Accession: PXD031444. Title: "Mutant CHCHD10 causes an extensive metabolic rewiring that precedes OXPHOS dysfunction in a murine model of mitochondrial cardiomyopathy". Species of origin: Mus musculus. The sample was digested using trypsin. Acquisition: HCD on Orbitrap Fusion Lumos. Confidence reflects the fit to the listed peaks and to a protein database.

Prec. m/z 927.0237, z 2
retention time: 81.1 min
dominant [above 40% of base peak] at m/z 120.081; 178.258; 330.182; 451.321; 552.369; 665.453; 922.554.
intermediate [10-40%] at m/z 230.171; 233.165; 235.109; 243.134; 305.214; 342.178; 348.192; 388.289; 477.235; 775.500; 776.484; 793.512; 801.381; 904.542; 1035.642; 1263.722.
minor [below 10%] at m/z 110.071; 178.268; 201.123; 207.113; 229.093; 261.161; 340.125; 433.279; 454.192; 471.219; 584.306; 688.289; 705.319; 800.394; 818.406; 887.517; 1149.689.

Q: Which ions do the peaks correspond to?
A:
Imm-F: 120.08
b2: 201.12
SF-CO internal: 207.11
NN internal: 229.09
FL-CO internal: 233.17
SF internal: 235.11
LE internal: 243.13
FL internal: 261.16
whole tag: 305.21
b3-H2O: 330.18
NNL internal: 342.18
b3: 348.19
y1: 451.32
LENN internal: 471.22
SFLE internal: 477.24
y2: 552.37
y3: 665.45
y4-H2O: 775.50
y4-NH3: 776.48
y4: 793.51
b7-H2O: 800.39
b7-NH3: 801.38
b7: 818.41
y5-H2O: 904.54
y5: 922.55
y6: 1035.64
y7: 1149.69
y8: 1263.72

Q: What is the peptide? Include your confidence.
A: {"ISFLENNLEQLTK[+304.2071]": "confident, 99%"}

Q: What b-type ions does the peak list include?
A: b2, b3 and b7.

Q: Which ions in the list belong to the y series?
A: y1, y2, y3, y4, y5, y6, y7 and y8.